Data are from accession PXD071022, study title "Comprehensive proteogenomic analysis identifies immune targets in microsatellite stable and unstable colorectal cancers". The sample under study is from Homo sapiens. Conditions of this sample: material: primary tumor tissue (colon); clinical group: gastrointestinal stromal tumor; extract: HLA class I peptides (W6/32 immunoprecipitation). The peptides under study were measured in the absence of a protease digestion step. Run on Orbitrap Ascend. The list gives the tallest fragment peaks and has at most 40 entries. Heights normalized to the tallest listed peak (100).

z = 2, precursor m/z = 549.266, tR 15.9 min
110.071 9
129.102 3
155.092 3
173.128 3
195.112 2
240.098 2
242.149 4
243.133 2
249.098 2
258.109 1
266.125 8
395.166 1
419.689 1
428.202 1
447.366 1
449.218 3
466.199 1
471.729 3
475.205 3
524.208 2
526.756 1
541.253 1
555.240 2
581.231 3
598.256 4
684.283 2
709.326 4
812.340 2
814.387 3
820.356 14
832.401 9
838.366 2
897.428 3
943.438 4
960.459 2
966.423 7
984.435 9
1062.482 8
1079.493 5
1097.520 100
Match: HQEEGKEQL [0.99]
Calculated mass: 1096.5149 Da
Cleavages seen: 8 of 8
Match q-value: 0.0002
Protein: Ubiquitin carboxyl-terminal hydrolase 4 (USP4, Q13107)
Neutral mass: 1096.517 Da
Residues the ladder does not order: none
Ions assigned:
p: 1097.520
b7-H2O: 820.356
y7: 832.401
imm(H): 110.071
b2: 266.125
b8: 966.423
y8-NH3: 943.438
b6: 709.326
y2-H2O: 242.149
b8-NH3^2+: 475.205
b5: 581.231
y8-H2O^2+: 471.729
y7-H2O: 814.387
y8: 960.459
b7: 838.366
b2-NH3: 249.098
b4: 524.208
y2-NH3: 243.133
b3: 395.166
b7^2+: 419.689